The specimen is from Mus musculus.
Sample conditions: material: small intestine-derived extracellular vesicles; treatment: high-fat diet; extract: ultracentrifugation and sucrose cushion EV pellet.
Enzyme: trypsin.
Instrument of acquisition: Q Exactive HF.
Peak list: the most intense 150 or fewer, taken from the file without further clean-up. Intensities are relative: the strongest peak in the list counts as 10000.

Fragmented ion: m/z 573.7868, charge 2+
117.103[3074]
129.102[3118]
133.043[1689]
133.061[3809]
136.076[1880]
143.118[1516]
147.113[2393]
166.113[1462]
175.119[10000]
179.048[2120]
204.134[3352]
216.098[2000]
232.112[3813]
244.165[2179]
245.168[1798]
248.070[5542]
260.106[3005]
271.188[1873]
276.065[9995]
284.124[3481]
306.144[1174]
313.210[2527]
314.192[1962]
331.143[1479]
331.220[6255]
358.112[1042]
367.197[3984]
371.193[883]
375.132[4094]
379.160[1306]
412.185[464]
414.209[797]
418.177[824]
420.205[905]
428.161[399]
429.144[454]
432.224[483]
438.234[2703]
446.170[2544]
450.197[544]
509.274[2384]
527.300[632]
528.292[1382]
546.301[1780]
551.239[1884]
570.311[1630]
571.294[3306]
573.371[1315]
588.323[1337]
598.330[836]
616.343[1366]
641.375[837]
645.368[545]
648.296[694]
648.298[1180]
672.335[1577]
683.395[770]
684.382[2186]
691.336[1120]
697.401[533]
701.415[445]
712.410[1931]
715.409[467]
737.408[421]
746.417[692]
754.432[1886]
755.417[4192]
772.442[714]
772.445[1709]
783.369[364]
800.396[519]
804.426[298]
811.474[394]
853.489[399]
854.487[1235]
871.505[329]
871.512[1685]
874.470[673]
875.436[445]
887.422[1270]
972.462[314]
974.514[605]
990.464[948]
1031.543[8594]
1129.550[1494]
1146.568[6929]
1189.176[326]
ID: N(deam)C(cam)VAIAADRR (very strong, 99%)
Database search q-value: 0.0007 | From protein: Proteasome subunit beta type-3 (Psmb3, Q9R1P1) | Position in protein: 18-27 | Taxon: Mus musculus | Neutral mass: 1145.559 Da
Matched peaks: [(175.119, "y1 +R"), (331.220, "y2 +R"), (588.323, "y5 +AAD"), (772.442, "y7 +AI"), (871.512, "y8 +V"), (1031.543, "y9 +C(cam)"), (276.065, "b2 +N(deam)C(cam)"), (375.132, "b3 +V"), (446.170, "b4 +A"), (972.462, "b9"), (313.210, "y2-H2O"), (314.192, "y2-NH3"), (570.311, "y5-H2O"), (571.294, "y5-NH3"), (683.395, "y6-H2O"), (684.382, "y6-NH3"), (754.432, "y7-H2O"), (755.417, "y7-NH3"), (854.487, "y8-NH3"), (428.161, "b4-H2O"), (429.144, "b4-NH3"), (248.070, "a2"), (418.177, "a4"), (1146.568, "precursor"), (232.112, "int(C(cam)V-CO)"), (260.106, "int(C(cam)V)"), (331.143, "int(C(cam)VA)"), (371.193, "int(IAAD)"), (414.209, "int(AADR)"), (133.043, "imm. C(cam)")]